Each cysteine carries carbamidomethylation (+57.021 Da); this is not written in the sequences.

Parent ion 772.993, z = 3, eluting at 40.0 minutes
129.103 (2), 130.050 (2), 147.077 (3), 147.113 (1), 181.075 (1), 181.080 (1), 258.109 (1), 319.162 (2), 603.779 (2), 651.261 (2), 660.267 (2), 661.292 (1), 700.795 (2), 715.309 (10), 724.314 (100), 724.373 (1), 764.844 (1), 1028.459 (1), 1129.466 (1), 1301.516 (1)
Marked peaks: 147.077 -> y1; 130.050 -> y1-NH3; 258.109 -> y2-H2O
Candidates:
1) KLEKEEEEGISQESS(+79.97)EEEQ, 0.20
2) KLEKEEEEGISQES(+79.97)SEEEQ, 0.20
3) KLEKEEEEGIS(+79.97)QESSEEEQ, 0.15
4) none of these, 0.45
Observed mass: 2315.957 Da

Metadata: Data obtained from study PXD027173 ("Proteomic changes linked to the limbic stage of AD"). The sample derives from Homo sapiens. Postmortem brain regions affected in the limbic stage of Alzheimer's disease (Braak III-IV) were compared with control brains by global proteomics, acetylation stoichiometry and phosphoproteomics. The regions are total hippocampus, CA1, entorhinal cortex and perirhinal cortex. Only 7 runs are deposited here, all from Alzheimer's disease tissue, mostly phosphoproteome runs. Sample conditions: material: brain tissue, entorhinal cortex; clinical group: Alzheimer's disease (Braak stage III-IV); extract: Fe(III)-IMAC phosphopeptide enrichment. Cleaved with trypsin. The measurements used Q Exactive HF as the mass spectrometer and HCD for fragmentation.